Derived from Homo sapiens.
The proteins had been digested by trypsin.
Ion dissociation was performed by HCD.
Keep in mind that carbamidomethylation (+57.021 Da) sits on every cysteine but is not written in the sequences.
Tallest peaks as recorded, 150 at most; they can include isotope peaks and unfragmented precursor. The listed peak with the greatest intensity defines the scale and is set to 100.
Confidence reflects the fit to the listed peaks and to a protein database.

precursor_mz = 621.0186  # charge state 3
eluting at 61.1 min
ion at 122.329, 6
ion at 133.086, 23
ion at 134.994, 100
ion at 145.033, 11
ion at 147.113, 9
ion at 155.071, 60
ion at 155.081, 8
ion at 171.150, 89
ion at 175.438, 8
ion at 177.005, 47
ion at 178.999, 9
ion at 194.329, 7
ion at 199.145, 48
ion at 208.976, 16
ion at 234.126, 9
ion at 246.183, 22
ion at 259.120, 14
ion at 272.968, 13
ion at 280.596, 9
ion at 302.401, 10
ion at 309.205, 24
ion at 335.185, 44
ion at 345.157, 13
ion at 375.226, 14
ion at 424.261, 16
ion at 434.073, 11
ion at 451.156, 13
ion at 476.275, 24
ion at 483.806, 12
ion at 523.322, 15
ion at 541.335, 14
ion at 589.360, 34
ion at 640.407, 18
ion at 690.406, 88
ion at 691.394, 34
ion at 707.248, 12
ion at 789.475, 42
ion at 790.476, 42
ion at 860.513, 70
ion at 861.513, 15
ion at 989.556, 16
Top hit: VVAGTLVMTEAVTLTEVK
Probability correct: 99%
Next best: none in contention
Modified residues: none
Theoretical neutral mass: 1860.0278 Da
Mass error: +3.3 ppm
Share of listed intensity explained: 51%
Bonds covered: 12 of 17
Organism: Homo sapiens
Observed mass: 1860.034 Da
Order not fixed by the main ion series: A3-L6, M8-T9
Interpreted peaks:
- a2, 171.150
- y6, 690.406
- y8, 860.513
- b2, 199.145
- y7, 789.475
- y7 M+1, 790.476
- y5, 589.360
- y4, 476.275
- y2, 246.183
- b7, 640.407
- y9, 989.556
- b6-H2O, 523.322
- y8 M+1, 861.513
- b6, 541.335
- y3, 375.226
- y1, 147.113